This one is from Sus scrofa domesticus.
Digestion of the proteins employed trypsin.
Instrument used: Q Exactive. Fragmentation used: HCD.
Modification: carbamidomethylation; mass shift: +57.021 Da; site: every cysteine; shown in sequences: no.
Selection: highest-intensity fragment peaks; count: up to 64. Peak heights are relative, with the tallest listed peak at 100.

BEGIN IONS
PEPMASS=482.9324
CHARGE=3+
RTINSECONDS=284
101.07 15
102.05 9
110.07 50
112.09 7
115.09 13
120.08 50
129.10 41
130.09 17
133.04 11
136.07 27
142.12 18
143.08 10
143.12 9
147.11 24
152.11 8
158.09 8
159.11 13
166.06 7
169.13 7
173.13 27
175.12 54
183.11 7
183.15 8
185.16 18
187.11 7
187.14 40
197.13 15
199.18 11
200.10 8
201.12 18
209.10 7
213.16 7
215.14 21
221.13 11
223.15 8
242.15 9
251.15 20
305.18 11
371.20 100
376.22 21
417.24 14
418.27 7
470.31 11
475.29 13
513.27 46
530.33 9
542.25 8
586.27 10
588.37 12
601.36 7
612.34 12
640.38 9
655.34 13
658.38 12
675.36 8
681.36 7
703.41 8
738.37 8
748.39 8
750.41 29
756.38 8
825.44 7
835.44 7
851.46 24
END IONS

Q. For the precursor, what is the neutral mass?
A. The calculation (m/z − 1.00728) × 3 returns 1445.775 Da.

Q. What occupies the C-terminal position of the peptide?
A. Lysine (K)

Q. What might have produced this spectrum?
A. RLGGEVSCLVAGTK
Confidence: 90%

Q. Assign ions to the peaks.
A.
| m/z | ion |
|---|---|
| 147.11 | y1 +K |
| 305.18 | y3 +GT |
| 376.22 | y4 +A |
| 475.29 | y5 +V |
| 588.37 | y6 +L |
| 748.39 | y7 +C |
| 835.44 | y8 +S |
| 513.27 | b5 |
| 612.34 | b6 +V |
| 129.10 | y1-H2O |
| 130.09 | y1-NH3 |
| 681.36 | b7-H2O |
| 102.05 | immonium E |
| 112.09 | immonium R-NH3 |
| 133.04 | immonium C(cam) |

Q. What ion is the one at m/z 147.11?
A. m/z 147.11 = y1; the last residue (K), charge 1+.

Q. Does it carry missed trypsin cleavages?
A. The peptide has 1, after R1.

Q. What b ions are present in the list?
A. b5 and b6.

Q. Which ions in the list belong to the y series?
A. y1, y3, y4, y5, y6, y7 and y8.